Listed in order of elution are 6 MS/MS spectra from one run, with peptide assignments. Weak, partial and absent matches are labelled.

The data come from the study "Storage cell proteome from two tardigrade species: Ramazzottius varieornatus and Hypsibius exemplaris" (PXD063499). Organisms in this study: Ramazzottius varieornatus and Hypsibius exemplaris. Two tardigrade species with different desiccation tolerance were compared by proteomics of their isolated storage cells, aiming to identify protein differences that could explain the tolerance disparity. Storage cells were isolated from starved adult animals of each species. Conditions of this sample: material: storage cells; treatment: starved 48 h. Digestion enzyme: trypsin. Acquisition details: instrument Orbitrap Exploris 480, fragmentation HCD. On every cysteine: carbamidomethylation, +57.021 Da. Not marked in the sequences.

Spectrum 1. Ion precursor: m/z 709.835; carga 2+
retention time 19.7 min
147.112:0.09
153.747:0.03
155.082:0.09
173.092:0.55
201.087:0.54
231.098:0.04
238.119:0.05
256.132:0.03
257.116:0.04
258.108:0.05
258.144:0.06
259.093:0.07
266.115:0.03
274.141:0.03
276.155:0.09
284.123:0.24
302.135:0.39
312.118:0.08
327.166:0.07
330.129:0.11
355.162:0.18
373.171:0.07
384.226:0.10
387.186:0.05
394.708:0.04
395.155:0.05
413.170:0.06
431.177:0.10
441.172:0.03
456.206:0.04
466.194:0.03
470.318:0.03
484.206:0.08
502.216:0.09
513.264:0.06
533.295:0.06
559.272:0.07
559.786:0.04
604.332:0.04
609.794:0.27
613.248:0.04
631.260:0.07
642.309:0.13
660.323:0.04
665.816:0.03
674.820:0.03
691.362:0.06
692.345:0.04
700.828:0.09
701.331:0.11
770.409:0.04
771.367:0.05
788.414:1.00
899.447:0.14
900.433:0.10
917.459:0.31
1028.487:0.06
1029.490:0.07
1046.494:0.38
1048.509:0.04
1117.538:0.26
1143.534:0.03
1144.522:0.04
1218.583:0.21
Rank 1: AETAEEPSAKEEK
Confidence: firm
Alternative assignments: none close
Explained peaks: y(1) = 147.112, a(2) = 173.092, b(2) = 201.087, int(ET) = 231.098, y(2)-H2O = 258.144, int(EE) = 259.093, a(3) = 274.141, y(2) = 276.155, b(3)-H2O = 284.123, b(3) = 302.135, int(AEE-H2O) = 312.118, int(AEE) = 330.129, b(4)-H2O = 355.162, b(4) = 373.171, int(PSAK) = 384.226, y(3)-H2O = 387.186, y(7)++ = 394.708, int(ETAE) = 431.177, b(5)-H2O = 484.206, b(5) = 502.216, int(PSAKE) = 513.264, y(4) = 533.295, y(10)++ = 559.272, y(5) = 604.332, y(11)++ = 609.794, b(6)-H2O = 613.248, b(6) = 631.260, int(PSAKEE) = 642.309, y(6) = 691.362, precursor-H2O++ = 700.828, precursor-NH3++ = 701.331, y(7)-H2O = 770.409, y(7) = 788.414, y(8)-H2O = 899.447, y(8)-NH3 = 900.433, y(8) = 917.459, y(9)-H2O = 1028.487, y(9)-H2O M+1 = 1029.490, y(9) = 1046.494, y(10) = 1117.538, b(11) = 1143.534, y(11) = 1218.583

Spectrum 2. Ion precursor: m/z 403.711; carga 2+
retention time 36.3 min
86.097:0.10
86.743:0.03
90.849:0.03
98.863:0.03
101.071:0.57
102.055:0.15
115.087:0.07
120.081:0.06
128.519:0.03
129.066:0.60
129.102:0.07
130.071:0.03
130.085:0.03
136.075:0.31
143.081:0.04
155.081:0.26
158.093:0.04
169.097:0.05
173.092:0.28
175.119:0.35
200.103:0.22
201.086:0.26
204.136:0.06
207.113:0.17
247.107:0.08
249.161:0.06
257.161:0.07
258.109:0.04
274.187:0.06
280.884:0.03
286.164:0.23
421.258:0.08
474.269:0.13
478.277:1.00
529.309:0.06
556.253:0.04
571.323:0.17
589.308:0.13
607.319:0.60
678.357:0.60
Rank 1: GAAEGFVR
Confidence: fair
Alternative assignments: AGAEGFVR - speculative
More than one peptide fits the precursor and some of the fragments.
Explained peaks, assuming the first: a(2) = 101.071, immonium E = 102.055, int(AA-CO) = 115.087, immonium F = 120.081, b(2) = 129.066, b(2) M+1 = 130.071, int(AA) = 143.081, y(1)-NH3 = 158.093, int(AE-CO) = 173.092, y(1) = 175.119, b(3) = 200.103, int(AE) = 201.086, y(2)-NH3 = 257.161, int(AEG) = 258.109, y(2) = 274.187, y(3) = 421.258, y(4) = 478.277, y(5)-H2O = 589.308, y(5) = 607.319, y(6) = 678.357

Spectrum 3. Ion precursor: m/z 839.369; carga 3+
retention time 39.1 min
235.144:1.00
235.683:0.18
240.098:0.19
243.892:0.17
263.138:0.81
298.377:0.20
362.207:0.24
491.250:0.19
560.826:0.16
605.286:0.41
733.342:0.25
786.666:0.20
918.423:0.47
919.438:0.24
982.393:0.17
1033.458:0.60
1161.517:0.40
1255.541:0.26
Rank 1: VYVSENNNSGYQQDGQQNEQSK
Confidence: good
Alternative assignments: none close
Explained peaks: a(2) = 235.144, b(2) = 263.138, b(3) = 362.207, y(4) = 491.250, y(5) = 605.286, y(6) = 733.342, y(8) = 918.423, y(9) = 1033.458, y(10) = 1161.517

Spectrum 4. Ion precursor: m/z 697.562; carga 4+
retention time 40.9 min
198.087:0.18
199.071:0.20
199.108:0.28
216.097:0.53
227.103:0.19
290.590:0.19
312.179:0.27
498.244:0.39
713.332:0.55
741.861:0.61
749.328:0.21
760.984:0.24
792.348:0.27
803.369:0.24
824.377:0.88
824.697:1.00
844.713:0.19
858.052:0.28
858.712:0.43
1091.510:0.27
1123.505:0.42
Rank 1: NTTPEDEEM[+15.9949]NKP[+15.9949]VFHATTSQGEHR
Confidence: speculative
Alternative assignments: NTTPEDEEM[+15.9949]NKPVFH[+15.9949]ATTSQGEHR - speculative
Positional isomers that this scan does not fully resolve.
Explained peaks, assuming the first: b(2)-H2O = 198.087, b(2)-NH3 = 199.071, int(TP) = 199.108, b(2) = 216.097, int(PE) = 227.103, y(2) = 312.179, y(4) = 498.244, y(6) = 713.332, y(13)++ = 741.861, y(21)+++ = 824.377, y(22)+++ = 858.052

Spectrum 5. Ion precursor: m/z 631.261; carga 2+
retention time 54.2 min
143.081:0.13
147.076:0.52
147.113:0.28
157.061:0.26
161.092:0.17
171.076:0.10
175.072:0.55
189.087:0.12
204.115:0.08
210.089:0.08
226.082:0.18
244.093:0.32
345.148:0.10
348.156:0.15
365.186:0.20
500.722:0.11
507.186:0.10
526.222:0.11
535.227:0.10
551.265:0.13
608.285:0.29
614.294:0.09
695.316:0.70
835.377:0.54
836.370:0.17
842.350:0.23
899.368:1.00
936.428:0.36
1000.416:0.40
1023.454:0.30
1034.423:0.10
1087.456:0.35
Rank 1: SSSTGM[+15.9949]SGWW[+31.9898]K
Confidence: good
Alternative assignments: none close
Explained peaks: a(2) = 147.076, y(1) = 147.113, b(2)-H2O = 157.061, int(ST-CO) = 161.092, int(ST-H2O) = 171.076, b(2) = 175.072, int(ST) = 189.087, b(3)-H2O = 244.093, y(5)++ = 348.156, y(2) = 365.186, y(8)++ = 500.722, y(9)-H2O++ = 535.227, y(3) = 551.265, y(4) = 608.285, y(5) = 695.316, y(7)-CH4SO = 835.377, y(6) = 842.350, y(7) = 899.368, y(8)-CH4SO = 936.428, y(8) = 1000.416, y(9)-CH4SO = 1023.454, y(9) = 1087.456

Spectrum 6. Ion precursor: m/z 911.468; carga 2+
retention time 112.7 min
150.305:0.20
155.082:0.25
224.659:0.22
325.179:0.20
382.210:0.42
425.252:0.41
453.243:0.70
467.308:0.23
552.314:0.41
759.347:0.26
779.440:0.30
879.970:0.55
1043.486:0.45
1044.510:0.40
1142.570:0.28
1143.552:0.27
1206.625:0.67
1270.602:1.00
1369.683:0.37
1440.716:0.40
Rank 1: GPVGAAVGAVGGGIAGHEM[+15.9949]AK
Confidence: good
Alternative assignments: none close
Explained peaks: b(2) = 155.082, b(5) = 382.210, a(6) = 425.252, b(6) = 453.243, b(7) = 552.314, y(7) = 759.347, b(10) = 779.440, y(11) = 1043.486, y(12) = 1142.570, y(14)-CH4SO = 1206.625, y(14) = 1270.602, y(15) = 1369.683, y(16) = 1440.716